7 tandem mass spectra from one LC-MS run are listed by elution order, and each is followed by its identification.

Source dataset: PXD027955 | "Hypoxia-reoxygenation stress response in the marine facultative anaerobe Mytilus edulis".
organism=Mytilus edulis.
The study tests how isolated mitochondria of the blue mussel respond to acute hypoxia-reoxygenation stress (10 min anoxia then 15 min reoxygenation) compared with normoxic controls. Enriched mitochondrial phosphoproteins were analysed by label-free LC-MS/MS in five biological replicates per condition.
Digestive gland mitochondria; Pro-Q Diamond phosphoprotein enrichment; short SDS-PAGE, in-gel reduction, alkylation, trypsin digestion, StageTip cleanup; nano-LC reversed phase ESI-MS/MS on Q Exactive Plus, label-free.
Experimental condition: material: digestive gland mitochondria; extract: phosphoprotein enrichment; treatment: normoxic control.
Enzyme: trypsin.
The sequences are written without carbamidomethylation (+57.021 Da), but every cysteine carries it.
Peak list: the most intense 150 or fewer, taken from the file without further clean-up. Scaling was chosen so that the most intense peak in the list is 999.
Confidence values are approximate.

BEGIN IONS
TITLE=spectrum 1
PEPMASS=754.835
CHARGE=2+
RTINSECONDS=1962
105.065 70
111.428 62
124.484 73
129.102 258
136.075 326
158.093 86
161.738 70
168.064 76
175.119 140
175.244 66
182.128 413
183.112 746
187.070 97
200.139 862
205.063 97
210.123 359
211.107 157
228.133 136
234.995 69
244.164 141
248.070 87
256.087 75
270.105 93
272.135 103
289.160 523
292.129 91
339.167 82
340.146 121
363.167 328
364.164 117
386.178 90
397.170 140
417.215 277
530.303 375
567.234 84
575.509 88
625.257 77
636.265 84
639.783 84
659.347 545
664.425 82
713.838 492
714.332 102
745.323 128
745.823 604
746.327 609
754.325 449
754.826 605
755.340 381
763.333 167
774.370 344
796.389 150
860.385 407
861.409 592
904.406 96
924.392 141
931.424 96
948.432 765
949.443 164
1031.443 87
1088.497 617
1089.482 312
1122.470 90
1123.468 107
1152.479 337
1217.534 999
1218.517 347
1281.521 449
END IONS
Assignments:
158.093: y1-NH3
175.119: y1
187.070: int EG
200.139: a2
205.063: int GM(ox)
210.123: b2-H2O
211.107: b2-NH3
228.133: b2
272.135: y2-NH3
289.160: y2
339.167: b3-H2O
340.146: b3-NH3
397.170: b4-NH3
417.215: y3
530.303: y4
659.347: y5
745.823: parent-H2O++
746.327: parent-NH3++
774.370: y6
861.409: y7
931.424: y8-NH3
948.432: y8
949.443: y8 isotope
1088.497: y10-CH4SO
1152.479: y10
1217.534: y11-CH4SO
1281.521: y11
Putative peptide: QVEGM(ox)SSDELQNR (very strong, 99%)
Cleavages seen: 10 of 12 | Measured neutral mass: 1507.655 Da

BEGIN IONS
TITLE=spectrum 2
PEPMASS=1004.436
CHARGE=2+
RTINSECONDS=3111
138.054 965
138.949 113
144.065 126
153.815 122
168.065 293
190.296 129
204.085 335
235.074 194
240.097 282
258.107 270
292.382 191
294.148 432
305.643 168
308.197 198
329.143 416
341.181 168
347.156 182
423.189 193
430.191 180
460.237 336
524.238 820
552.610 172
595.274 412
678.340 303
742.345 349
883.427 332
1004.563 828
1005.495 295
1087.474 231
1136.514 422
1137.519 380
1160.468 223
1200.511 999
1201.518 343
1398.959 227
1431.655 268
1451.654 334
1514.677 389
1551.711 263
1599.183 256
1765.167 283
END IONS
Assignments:
258.107: b3-H2O
294.148: y2
329.143: b4-H2O
347.156: b4
423.189: y3
430.191: b5-CH4SO
460.237: y4-CH4SO
524.238: y4
595.274: y5
678.340: y6-CH4SO
742.345: y6
1136.514: y10-CH4SO
1137.519: y10-CH4SO isotope
1200.511: y10
1201.518: y10 isotope
1514.677: y13
Putative peptide: SSTAM(ox)SNINESQFATEM(ox)K (strong, 90%)
Cleavages seen: 8 of 17 | Measured neutral mass: 2006.857 Da

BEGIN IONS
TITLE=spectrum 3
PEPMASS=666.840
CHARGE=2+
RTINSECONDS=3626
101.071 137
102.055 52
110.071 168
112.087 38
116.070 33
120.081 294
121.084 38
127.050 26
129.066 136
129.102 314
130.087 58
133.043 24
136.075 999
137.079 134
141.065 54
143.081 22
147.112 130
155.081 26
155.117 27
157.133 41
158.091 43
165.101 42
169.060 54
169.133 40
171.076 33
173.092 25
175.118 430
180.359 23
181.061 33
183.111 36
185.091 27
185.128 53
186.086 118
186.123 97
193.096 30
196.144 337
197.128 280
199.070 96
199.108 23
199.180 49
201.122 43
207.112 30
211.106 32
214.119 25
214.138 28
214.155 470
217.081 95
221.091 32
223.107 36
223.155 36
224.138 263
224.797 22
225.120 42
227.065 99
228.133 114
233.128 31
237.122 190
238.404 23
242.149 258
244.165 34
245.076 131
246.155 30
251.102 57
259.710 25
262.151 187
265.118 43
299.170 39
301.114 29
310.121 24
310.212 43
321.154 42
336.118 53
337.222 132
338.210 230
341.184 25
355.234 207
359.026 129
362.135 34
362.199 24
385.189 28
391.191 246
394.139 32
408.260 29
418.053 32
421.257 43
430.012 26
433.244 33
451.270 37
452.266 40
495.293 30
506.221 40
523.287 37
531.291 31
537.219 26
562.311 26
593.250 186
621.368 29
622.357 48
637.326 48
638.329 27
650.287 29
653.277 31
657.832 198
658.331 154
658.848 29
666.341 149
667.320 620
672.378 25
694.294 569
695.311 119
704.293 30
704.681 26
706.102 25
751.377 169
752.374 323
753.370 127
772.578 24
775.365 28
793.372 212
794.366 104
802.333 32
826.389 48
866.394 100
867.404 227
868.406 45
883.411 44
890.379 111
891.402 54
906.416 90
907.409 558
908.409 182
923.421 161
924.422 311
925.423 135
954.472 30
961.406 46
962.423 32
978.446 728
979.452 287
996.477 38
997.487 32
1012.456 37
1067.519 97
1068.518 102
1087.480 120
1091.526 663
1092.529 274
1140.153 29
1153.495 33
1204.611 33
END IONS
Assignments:
101.071: a1
102.055: imm. E
112.087: imm. R-NH3
157.133: int LA-CO
158.091: y1-NH3
175.118: y1
183.111: int VT-H2O
185.128: int LA
186.086: int AN
186.123: int NV-CO
199.070: int ES-H2O
201.122: int VT
214.119: int NV
214.155: a2
217.081: int ES
224.138: b2-H2O
225.120: b2-NH3
227.065: int DE-H2O
242.149: b2
245.076: int DE
262.151: y2
299.170: int LAN
337.222: b3-H2O
338.210: b3-NH3
355.234: b3
391.191: y3
408.260: b4-H2O
506.221: y4
523.287: b5-NH3
593.250: y5
621.368: b6-H2O
622.357: b6-NH3
657.832: parent-H2O++
658.331: parent-H2O++ isotope
694.294: y6
775.365: y7-H2O
793.372: y7
890.379: y8-NH3
907.409: y8
908.409: y8 isotope
961.406: y9-NH3
978.446: y9
979.452: y9 isotope
1091.526: y10
1092.529: y10 isotope
1204.611: y11
Putative peptide: QLLANVTSDESR (very strong, 99%)
Cleavages seen: 11 of 11 | Measured neutral mass: 1331.665 Da

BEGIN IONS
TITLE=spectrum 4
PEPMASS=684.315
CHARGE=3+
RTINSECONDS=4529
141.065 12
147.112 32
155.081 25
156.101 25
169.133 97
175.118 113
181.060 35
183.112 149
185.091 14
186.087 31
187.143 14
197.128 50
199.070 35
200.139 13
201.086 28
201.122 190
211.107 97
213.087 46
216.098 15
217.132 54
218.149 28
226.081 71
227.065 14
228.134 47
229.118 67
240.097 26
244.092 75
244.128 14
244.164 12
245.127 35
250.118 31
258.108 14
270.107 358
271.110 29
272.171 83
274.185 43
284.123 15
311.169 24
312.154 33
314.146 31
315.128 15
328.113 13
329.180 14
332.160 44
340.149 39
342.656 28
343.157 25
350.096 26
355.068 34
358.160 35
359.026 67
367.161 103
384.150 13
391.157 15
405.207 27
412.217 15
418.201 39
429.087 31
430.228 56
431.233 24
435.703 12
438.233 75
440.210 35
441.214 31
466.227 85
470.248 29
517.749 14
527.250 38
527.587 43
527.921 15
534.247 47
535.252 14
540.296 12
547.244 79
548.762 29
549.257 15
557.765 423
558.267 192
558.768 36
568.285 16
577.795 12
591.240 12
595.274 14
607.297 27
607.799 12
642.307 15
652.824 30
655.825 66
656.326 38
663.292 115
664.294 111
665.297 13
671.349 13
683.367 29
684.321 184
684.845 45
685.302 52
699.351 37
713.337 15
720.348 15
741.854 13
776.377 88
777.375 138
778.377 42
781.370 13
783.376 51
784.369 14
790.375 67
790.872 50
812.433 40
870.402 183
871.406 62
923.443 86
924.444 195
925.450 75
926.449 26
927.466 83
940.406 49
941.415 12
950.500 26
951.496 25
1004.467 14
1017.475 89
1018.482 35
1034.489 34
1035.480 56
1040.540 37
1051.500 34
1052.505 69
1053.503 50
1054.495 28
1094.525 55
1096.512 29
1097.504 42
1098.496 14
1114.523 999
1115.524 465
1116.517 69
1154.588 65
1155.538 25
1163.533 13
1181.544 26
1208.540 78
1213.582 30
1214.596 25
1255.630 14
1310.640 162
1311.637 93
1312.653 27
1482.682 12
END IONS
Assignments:
155.081: int PG
169.133: int PV-CO
175.118: y1
185.091: int DP-CO
197.128: int PV
201.122: a2
211.107: b2-H2O
213.087: int DP
216.098: int EN-CO
217.132: int PF-CO
226.081: int EN-H2O
229.118: b2
240.097: int EQ-H2O
244.092: int EN
245.127: int PF
258.108: int EQ
270.107: int PGD
271.110: int PGD isotope
312.154: int DPV
314.146: int PFS-H2O
332.160: int PFS
340.149: b3-H2O
342.656: y5++
343.157: int VEN
358.160: b3
367.161: int PGDP
384.150: int NPGD
418.201: y3
435.703: y7++
440.210: int VENP
466.227: int PGDPV
547.244: y4
548.762: y9-H2O++
557.765: y9++
558.267: y9++ isotope
558.768: y9++ 2nd isotope
568.285: int PFSVH
607.297: y10++
607.799: y10++ isotope
655.825: y11++
656.326: y11++ isotope
684.321: parent+++
713.337: y12++
741.854: y13++
781.370: y14-H2O++
783.376: y6
790.375: y14++
790.872: y14++ isotope
870.402: y7
871.406: y7 isotope
1017.475: y8
1018.482: y8 isotope
1096.512: y9-H2O
1097.504: y9-NH3
1114.523: y9
1115.524: y9 isotope
1163.533: b11-H2O
1181.544: b11
1213.582: y10
1310.640: y11
1311.637: y11 isotope
1482.682: y13
Putative peptide: EVENPGDPVPFSVHEQDR (strong, 90%)
Cleavages seen: 15 of 17 | Measured neutral mass: 2049.923 Da

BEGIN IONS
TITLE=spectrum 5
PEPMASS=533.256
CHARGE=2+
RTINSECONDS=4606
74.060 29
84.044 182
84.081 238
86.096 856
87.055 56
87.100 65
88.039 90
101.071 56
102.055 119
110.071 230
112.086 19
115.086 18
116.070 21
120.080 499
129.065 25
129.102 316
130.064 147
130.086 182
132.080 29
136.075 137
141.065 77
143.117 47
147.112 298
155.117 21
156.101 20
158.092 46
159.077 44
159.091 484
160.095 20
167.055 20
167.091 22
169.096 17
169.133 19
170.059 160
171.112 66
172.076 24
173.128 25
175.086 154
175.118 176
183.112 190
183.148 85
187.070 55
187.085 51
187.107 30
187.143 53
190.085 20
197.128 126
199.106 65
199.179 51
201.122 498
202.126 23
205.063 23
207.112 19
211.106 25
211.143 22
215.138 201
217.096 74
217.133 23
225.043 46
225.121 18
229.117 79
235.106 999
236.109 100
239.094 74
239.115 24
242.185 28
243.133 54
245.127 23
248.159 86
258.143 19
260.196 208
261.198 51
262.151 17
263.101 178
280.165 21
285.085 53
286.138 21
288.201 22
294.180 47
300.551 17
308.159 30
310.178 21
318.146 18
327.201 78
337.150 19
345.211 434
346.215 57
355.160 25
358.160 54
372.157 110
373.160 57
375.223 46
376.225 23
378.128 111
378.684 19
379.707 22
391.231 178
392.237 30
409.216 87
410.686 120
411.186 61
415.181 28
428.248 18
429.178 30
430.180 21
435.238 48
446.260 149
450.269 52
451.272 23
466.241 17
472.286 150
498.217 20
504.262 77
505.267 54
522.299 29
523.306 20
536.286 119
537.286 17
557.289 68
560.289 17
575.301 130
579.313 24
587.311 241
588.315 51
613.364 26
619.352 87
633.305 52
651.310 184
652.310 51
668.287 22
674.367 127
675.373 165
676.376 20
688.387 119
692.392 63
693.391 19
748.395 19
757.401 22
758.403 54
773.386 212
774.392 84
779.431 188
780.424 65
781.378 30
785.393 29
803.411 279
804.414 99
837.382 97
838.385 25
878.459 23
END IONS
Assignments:
74.060: imm. T
84.044: imm. E-H2O
84.081: imm. K-NH3
86.096: imm. L/I
87.100: imm. L/I isotope
88.039: a1
102.055: imm. E
120.080: imm. F
129.102: y1-H2O
130.086: y1-NH3
147.112: y1
235.106: a2
236.109: a2 isotope
248.159: y2
263.101: b2
327.201: y3-H2O
345.211: y3
346.215: y3 isotope
358.160: int DIE
378.128: b3
428.248: y4-H2O
446.260: y4
557.289: y5-H2O
575.301: y5
688.387: y6
785.393: y7-H2O
803.411: y7
804.414: y7 isotope
Putative peptide: DFDIETPTK (very strong, 99%)
Cleavages seen: 7 of 8 | Measured neutral mass: 1064.497 Da

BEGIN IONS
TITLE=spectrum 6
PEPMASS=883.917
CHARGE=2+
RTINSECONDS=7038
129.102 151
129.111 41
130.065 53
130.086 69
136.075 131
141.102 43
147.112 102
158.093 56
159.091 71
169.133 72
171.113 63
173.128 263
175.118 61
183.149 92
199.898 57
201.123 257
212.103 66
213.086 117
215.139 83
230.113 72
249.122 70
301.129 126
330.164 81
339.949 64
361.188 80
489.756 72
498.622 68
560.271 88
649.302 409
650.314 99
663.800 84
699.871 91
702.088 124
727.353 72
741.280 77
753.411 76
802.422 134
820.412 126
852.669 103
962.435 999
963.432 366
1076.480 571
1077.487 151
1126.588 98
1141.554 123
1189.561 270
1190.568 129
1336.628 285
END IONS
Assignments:
158.093: y1-NH3
159.091: imm. W
173.128: a2
175.118: y1
201.123: b2
212.103: int NP
249.122: int TF
301.129: int WN
330.164: b3
560.271: b5-H2O
649.302: y5
962.435: y8
963.432: y8 isotope
1076.480: y9
1077.487: y9 isotope
1189.561: y10
1190.568: y10 isotope
1336.628: y11
Putative peptide: SLETFLNPTDSWNSR (very strong, 99%)
Cleavages seen: 8 of 14 | Measured neutral mass: 1765.819 Da

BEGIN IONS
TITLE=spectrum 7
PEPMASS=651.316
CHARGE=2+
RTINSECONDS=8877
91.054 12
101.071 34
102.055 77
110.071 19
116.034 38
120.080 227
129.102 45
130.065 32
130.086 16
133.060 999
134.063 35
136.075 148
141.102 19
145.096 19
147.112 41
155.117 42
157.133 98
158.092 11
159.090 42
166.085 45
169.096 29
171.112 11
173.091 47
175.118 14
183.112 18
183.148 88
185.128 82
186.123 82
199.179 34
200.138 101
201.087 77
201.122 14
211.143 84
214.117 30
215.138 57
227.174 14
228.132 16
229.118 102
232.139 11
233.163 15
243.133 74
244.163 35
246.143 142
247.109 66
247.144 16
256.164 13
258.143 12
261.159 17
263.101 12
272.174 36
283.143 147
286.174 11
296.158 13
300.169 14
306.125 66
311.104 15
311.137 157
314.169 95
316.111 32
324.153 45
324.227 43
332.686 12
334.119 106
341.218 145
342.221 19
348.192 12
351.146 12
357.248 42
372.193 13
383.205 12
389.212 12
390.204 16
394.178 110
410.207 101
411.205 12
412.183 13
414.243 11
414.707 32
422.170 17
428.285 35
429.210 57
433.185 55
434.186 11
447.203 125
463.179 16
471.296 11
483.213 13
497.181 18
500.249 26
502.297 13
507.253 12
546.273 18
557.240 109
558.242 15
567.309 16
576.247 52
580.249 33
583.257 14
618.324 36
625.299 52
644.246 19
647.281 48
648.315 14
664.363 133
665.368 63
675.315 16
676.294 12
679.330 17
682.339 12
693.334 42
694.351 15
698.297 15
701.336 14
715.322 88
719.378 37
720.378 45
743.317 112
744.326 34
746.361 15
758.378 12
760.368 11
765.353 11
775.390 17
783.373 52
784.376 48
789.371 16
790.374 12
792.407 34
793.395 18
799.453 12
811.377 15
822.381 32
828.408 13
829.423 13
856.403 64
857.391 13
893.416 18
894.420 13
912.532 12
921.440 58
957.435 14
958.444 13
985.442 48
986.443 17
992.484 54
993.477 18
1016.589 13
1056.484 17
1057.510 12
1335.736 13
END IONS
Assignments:
102.055: imm. E
116.034: y1-NH3
120.080: imm. F
133.060: y1
134.063: y1 isotope
136.075: imm. Y
157.133: int AL-CO
159.090: imm. W
173.091: int EA-CO
185.128: int AL
201.087: int EA
228.132: y2-H2O
229.118: y2-NH3
246.143: y2
247.109: int VM(ox)
247.144: int FV
272.174: int WL-CO
283.143: a2
296.158: int LEA-H2O
300.169: int WL
306.125: int M(ox)W-CO
311.137: b2
314.169: int LEA
334.119: int M(ox)W
394.178: int FVM(ox)
410.207: b3
429.210: int WLE
433.185: int VM(ox)W
434.186: int VM(ox)W isotope
447.203: int M(ox)WL
500.249: int WLEA
546.273: int VM(ox)WL
557.240: b4
558.242: b4 isotope
576.247: int M(ox)WLE
715.322: a5
743.317: b5
744.326: b5 isotope
792.407: b6-CH4SO
828.408: a6
856.403: b6
921.440: b7-CH4SO
985.442: b7
986.443: b7 isotope
992.484: b8-CH4SO
1056.484: b8
Putative peptide: YFVM(ox)WLEALN (very strong, 99%)
Cleavages seen: 8 of 9 | Measured neutral mass: 1300.617 Da
Probably mixed in: EIFLSQPILLELEAPLK/3 at m/z 651.72, with y1 147.112, b2 243.133, y3 357.248, y4 428.285, y7 799.453, y8 912.532